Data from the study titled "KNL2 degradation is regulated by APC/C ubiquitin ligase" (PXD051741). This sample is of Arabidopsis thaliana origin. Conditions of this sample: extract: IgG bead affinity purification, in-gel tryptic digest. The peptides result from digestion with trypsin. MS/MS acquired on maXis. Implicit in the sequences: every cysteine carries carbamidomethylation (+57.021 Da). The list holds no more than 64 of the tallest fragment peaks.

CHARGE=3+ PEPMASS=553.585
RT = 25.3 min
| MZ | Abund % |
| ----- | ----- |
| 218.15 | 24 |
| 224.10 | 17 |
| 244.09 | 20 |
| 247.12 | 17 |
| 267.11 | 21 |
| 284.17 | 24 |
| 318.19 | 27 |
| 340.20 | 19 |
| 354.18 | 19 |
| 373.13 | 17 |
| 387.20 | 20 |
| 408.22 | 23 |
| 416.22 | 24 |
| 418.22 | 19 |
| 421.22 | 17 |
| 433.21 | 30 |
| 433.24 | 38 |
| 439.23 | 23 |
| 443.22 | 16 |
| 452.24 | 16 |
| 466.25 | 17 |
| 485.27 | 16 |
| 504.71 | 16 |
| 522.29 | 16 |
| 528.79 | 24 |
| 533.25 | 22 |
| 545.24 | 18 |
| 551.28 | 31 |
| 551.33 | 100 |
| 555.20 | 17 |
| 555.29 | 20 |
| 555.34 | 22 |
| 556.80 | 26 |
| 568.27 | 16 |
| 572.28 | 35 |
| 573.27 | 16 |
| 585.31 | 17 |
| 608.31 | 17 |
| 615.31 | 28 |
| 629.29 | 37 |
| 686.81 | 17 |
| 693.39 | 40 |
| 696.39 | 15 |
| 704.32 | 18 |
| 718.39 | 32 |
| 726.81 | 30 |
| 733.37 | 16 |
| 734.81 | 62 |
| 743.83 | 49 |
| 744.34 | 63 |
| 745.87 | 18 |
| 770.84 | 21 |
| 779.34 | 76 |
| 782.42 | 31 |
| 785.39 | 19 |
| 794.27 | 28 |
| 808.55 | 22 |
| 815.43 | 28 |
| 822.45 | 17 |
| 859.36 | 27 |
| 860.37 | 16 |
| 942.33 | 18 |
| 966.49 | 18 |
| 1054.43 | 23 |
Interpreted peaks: 218.15 is y2, 433.24 is y4, 693.39 is y6, 822.45 is y7, 966.49 is y9, 629.29 is y12^2+, 686.81 is y13^2+, 743.83 is y14^2+, 779.34 is y15^2+, 416.22 is y4-NH3, 734.81 is y14-H2O^2+, 770.84 is y15-NH3^2+, 744.34 is y14^2+ 13C
First choice: TANDGD[Dehydrated]HGSEFLNTAK
Conf.: more likely than not
Precursor neutral mass: 1657.733 Da